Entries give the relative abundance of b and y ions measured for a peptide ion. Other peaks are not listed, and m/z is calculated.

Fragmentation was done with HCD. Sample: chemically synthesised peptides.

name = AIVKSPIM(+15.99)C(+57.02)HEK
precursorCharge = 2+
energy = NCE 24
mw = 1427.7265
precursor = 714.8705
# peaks
147.113|6.0 <y1>;
185.128|39.0 <b2>;
276.155|9.0 <y2>;
284.197|35.0 <b3>;
412.292|20.0 <b4>;
413.214|5.0 <y3>;
499.324|35.0 <b5>;
573.276|46.0 <y9 2+>;
622.810|85.0 <y10 2+>;
641.818|25.0 <b11 2+>;
679.352|6.0 <y11 2+>;
720.280|7.0 <y5>;
930.417|68.0 <y7>;
1017.449|100.0 <y8>;
1145.544|29.0 <y9>;
1244.613|12.0 <y10>

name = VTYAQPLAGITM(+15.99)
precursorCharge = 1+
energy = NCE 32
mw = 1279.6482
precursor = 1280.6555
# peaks
166.053|10.0 <y1>;
201.123|7.0 <b2>;
267.101|60.0 <y2>;
364.187|18.0 <b3>;
380.185|7.0 <y3>;
435.224|33.0 <b4>;
437.206|11.0 <y4>;
508.244|19.0 <y5>;
563.282|23.0 <b5>;
621.328|4.0 <y6>;
660.335|8.0 <b6>;
718.380|100.0 <y7>;
773.419|9.0 <b7>;
844.456|8.0 <b8>;
846.439|2.0 <y8>;
901.478|10.0 <b9>;
1014.562|3.0 <b10>

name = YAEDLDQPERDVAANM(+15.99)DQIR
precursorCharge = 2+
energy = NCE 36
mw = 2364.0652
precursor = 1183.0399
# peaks
175.119|55.9 <y1>;
235.108|22.1 <b2>;
288.203|9.1 <y2>;
364.150|10.4 <b3>;
416.262|100.0 <y3>;
479.177|23.4 <b4>;
531.289|13.0 <y4>;
592.261|11.7 <b5>;
666.789|2.6 <b11 2+>;
707.288|9.1 <b6>;
765.870|3.9 <y13 2+>;
829.899|16.9 <y14 2+>;
863.404|5.2 <y7>;
934.441|5.2 <y8>;
943.955|6.5 <y16 2+>;
1033.510|3.9 <y9>;
1101.508|2.6 <y19 2+>;
1217.543|6.5 <b10>;
1332.570|19.5 <b11>;
1431.639|6.5 <b12>;
1502.676|3.9 <b13>;
1573.713|3.9 <b14>

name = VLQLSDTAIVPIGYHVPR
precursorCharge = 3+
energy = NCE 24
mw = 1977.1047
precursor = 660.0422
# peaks
175.119|1.0 <y1>;
213.160|43.0 <b2>;
272.172|14.0 <y2>;
341.218|71.0 <b3>;
364.696|3.0 <y6 2+>;
371.240|4.0 <y3>;
454.302|13.0 <b4>;
469.764|74.0 <y8 2+>;
508.299|4.0 <y4>;
519.298|24.0 <y9 2+>;
541.334|5.0 <b5>;
575.840|17.0 <y10 2+>;
611.359|18.0 <y11 2+>;
656.361|3.0 <b6>;
661.883|16.0 <y12 2+>;
671.362|4.0 <y5>;
719.396|21.0 <y13 2+>;
728.384|12.0 <y6>;
757.409|3.0 <b7>;
762.912|75.0 <y14 2+>;
819.454|67.0 <y15 2+>;
828.446|15.0 <b8>;
841.468|4.0 <y7>;
883.483|46.0 <y16 2+>;
938.521|100.0 <y8>;
940.025|3.0 <y17 2+>;
941.530|9.0 <b9>;
1037.589|19.0 <y9>;
1040.599|3.0 <b10>;
1150.673|6.0 <y10>;
1221.710|2.0 <y11>

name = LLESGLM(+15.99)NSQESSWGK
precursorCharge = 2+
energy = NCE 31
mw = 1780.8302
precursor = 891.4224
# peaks
147.113|11.0 <y1>;
204.134|75.0 <y2>;
227.175|100.0 <b2>;
356.218|23.0 <b3>;
390.214|47.0 <y3>;
443.250|8.0 <b4>;
477.246|36.0 <y4>;
500.271|21.0 <b5>;
564.278|64.0 <y5>;
585.248|14.0 <y10 2+>;
613.356|7.0 <b6>;
641.790|6.0 <y11 2+>;
670.301|5.0 <y12 2+>;
693.320|41.0 <y6>;
713.817|9.0 <y13 2+>;
760.391|5.0 <b7>;
778.338|7.0 <y14 2+>;
821.379|31.0 <y7>;
834.880|5.0 <y15 2+>;
908.411|50.0 <y8>;
961.466|2.0 <b9>;
1022.454|85.0 <y9>;
1169.489|55.0 <y10>;
1218.567|12.0 <b11>;
1282.573|15.0 <y11>;
1339.595|28.0 <y12>;
1426.627|30.0 <y13>;
1555.669|12.0 <y14>

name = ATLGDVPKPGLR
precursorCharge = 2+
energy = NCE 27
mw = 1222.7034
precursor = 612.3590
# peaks
173.092|8.0 <b2>;
175.119|5.0 <y1>;
286.176|1.0 <b3>;
334.216|3.0 <y6 2+>;
343.198|3.0 <b4>;
345.224|1.0 <y3>;
383.750|5.0 <y7 2+>;
441.264|4.0 <y8 2+>;
442.277|18.0 <y4>;
458.225|16.0 <b5>;
469.775|21.0 <y9 2+>;
526.317|48.0 <y10 2+>;
557.293|12.0 <b6>;
570.372|3.0 <y5>;
576.840|16.0 <y11 2+>;
667.425|100.0 <y6>;
766.493|16.0 <y7>;
881.520|8.0 <y8>;
938.542|23.0 <y9>;
1051.626|8.0 <y10>

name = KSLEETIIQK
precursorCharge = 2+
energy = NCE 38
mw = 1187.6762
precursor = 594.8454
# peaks
147.113|88.5 <y1>;
216.134|26.9 <b2>;
275.171|92.3 <y2>;
329.218|19.2 <b3>;
388.255|100.0 <y3>;
458.261|19.2 <b4>;
501.340|23.1 <y4>;
587.304|30.8 <b5>;
602.387|23.1 <y5>;
688.351|57.7 <b6>;
731.430|19.2 <y6>;
801.435|76.9 <b7>;
860.472|19.2 <y7>;
914.519|19.2 <b8>;
973.556|15.4 <y8>;
1042.578|7.7 <b9>;
1060.589|30.8 <y9>

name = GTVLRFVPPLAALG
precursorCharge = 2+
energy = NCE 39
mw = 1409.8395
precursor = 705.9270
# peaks
189.123|24.0 <y2>;
258.145|3.0 <b3>;
260.160|2.0 <y3>;
371.229|2.0 <b4>;
387.237|7.0 <b7 2+>;
435.763|100.0 <b8 2+>;
484.290|100.0 <b9 2+>;
527.330|28.0 <b5>;
540.832|22.0 <b10 2+>;
541.334|10.0 <y6>;
576.350|27.0 <b11 2+>;
611.869|7.0 <b12 2+>;
638.387|21.0 <y7>;
674.398|22.0 <b6>;
773.467|81.0 <b7>;
870.520|4.0 <b8>;
1080.656|16.0 <b10>;
1151.693|13.0 <b11>;
1222.731|15.0 <b12>

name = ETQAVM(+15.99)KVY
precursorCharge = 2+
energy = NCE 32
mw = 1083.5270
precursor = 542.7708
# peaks
182.081|100.0 <y1>;
231.098|10.0 <b2>;
281.150|17.0 <y2>;
328.178|9.0 <y5 2+>;
359.156|7.0 <b3>;
409.245|27.0 <y3>;
430.193|18.0 <b4>;
529.262|7.0 <b5>;
556.280|28.0 <y4>;
655.348|20.0 <y5>;
726.385|31.0 <y6>;
854.444|14.0 <y7>;
955.492|8.0 <y8>

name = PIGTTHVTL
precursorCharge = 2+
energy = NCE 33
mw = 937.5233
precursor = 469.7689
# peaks
132.102|14.0 <y1>;
211.144|38.0 <b2>;
233.150|51.0 <y2>;
268.166|8.0 <b3>;
304.164|100.0 <b6 2+>;
332.218|1.0 <y3>;
353.698|20.0 <b7 2+>;
404.222|15.0 <b8 2+>;
469.277|26.0 <y4>;
470.261|17.0 <b5>;
570.325|7.0 <y5>;
607.320|71.0 <b6>;
671.372|3.0 <y6>;
706.388|9.0 <b7>;
728.394|43.0 <y7>;
841.478|21.0 <y8>

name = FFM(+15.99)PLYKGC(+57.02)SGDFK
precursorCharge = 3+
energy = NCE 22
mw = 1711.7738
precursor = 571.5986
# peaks
147.113|2.0 <y1>;
294.181|16.0 <y2>;
295.144|12.0 <b2>;
442.180|22.0 <b3>;
449.708|2.0 <y8 2+>;
531.240|3.0 <y9 2+>;
553.262|4.0 <y5>;
587.782|2.0 <y10 2+>;
636.308|100.0 <y11 2+>;
652.316|1.0 <b5>;
709.826|59.0 <y12 2+>;
770.314|3.0 <y7>;
783.360|14.0 <y13 2+>;
815.380|1.0 <b6>;
1061.472|1.0 <y9>

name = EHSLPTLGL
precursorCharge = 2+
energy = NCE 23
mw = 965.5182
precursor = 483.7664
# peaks
132.102|29.0 <y1>;
189.123|100.0 <y2>;
267.109|4.0 <b2>;
302.207|14.0 <y3>;
333.166|2.0 <b6 2+>;
354.141|4.0 <b3>;
389.708|6.0 <b7 2+>;
418.219|17.0 <b8 2+>;
467.225|19.0 <b4>;
500.308|11.0 <y5>;
564.278|1.0 <b5>;
665.325|34.0 <b6>;
778.409|53.0 <b7>;
835.431|39.0 <b8>